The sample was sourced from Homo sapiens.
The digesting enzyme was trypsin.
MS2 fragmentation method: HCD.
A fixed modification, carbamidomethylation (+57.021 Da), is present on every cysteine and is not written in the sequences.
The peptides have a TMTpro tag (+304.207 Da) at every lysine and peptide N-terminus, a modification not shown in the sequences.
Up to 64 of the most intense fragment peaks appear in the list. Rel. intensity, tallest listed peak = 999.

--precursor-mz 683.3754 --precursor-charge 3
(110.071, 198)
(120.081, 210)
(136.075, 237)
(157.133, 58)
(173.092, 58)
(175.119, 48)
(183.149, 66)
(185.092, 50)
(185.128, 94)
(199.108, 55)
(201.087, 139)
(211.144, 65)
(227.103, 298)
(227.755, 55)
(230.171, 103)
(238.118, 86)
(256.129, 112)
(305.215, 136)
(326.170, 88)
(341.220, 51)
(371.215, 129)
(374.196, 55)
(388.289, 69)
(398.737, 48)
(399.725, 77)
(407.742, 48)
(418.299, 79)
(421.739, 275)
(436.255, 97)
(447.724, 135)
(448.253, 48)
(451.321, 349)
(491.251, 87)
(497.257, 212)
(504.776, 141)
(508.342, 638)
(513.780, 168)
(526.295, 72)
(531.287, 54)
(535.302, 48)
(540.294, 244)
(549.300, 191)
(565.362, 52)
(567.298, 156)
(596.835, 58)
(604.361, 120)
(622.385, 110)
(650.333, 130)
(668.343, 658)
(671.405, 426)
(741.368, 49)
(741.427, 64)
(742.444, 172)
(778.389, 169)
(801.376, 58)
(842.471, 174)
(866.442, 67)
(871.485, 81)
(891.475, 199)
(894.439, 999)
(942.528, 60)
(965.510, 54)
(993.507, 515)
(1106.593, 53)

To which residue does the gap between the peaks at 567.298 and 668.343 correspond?
The step is 101.045; threonine (T) has residue mass 101.048 and matches it.

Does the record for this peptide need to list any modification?
No.

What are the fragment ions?
894.439 -> b5; 668.343 -> b3; 508.342 -> y2; 993.507 -> b6; 671.405 -> y3; 451.321 -> y1; 227.103 -> PE internal; 136.075 -> imm Y; 742.444 -> y4; 567.298 -> b2; 201.087 -> AE internal; 305.215 -> whole tag; 650.333 -> b3-H2O; 436.255 -> b1; 185.128 -> LA internal; 326.170 -> PEV internal; 871.485 -> y5; 866.442 -> a5; 942.528 -> y6; 157.133 -> LA-CO internal; 173.092 -> AE-CO internal; 199.108 -> TP internal; 965.510 -> a6; 1106.593 -> b7

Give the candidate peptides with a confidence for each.
* MMTPEVLAEAYGK (0.99)